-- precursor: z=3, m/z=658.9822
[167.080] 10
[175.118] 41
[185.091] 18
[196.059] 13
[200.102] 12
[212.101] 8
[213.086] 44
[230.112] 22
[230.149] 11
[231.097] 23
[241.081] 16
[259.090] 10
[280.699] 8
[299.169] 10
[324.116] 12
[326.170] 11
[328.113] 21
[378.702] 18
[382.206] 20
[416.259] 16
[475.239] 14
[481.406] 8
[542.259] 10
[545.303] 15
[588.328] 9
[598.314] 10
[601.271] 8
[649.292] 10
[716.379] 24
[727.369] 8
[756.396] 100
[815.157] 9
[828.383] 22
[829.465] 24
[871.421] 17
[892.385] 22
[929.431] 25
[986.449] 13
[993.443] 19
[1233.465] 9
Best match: EETKKEFPDDPNEQLR, probability 99%
Formula: C84H131N23O32
Calculated monoisotopic mass: 1973.9330 Da
Share of listed intensity explained: 56%
Species: Nitrospira moscoviensis
Neutral mass: 1973.925 Da
Order not fixed by the main ion series: T3-F7, P11-N12, Q14-L15
Fragment ions: 175.12 y1+ | 416.26 y3+ | 545.30 y4+ | 756.40 y6+ | 378.70 y6++ | 871.42 y7+ | 986.45 y8+ | 542.26 y9++ | 259.09 b2+ | 241.08 b2-H2O+ | 598.31 b5-H2O+ | 601.27 b10-H2O++ | 231.10 a2+ | 185.09 PD-CO internal | 212.10 PN internal | 213.09 PD internal | 230.15 TK internal | 328.11 PDD internal

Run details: The sample was sourced from Nitrospira moscoviensis. Conditions of this sample: run type: fraction series; strain: M-1; genome: NZ_CP011801.1; material: cells; medium: NOB mineral salts medium with nitrite; setting: membrane bioreactor, steady state; extract: soluble protein fraction, high pH reversed-phase fractionated; fraction: high pH fraction 8. For digestion, trypsin was used. Data acquired on Q Exactive.